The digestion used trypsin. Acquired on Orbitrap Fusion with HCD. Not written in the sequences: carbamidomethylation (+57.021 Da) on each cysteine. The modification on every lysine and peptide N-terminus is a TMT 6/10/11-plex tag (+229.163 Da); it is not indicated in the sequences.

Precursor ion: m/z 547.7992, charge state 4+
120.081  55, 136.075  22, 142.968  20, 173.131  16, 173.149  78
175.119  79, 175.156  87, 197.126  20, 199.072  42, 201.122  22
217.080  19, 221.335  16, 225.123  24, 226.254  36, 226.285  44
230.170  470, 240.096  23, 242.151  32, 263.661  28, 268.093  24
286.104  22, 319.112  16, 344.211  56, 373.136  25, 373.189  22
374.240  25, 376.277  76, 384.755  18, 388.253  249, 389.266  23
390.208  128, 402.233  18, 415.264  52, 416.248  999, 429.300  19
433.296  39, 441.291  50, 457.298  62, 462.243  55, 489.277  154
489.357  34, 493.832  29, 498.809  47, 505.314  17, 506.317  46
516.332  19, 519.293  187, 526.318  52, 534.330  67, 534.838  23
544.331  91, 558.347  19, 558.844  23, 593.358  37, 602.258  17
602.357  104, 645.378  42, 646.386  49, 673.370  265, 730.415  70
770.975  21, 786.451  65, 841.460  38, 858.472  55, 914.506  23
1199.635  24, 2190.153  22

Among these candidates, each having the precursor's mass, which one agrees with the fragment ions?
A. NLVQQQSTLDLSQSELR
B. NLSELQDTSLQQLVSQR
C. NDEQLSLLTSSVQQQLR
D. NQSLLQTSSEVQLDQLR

Option B: NLSELQDTSLQQLVSQR. For the b and y ions, the match counts are 3 for A, 12 for B, 3 for C and 2 for D.

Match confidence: confident
Marked peaks: 175.119 is y1; 390.208 is y3; 489.277 is y4; 602.357 is y5; 730.415 is y6; 858.472 is y7; 344.211 is b1; 457.298 is b2; 544.331 is b3; 673.370 is b4; 786.451 is b5; 914.506 is b6; 841.460 is y7-17; 526.318 is b3-18; 429.300 is a2; 516.332 is a3; 645.378 is a4; 230.170 is whole tag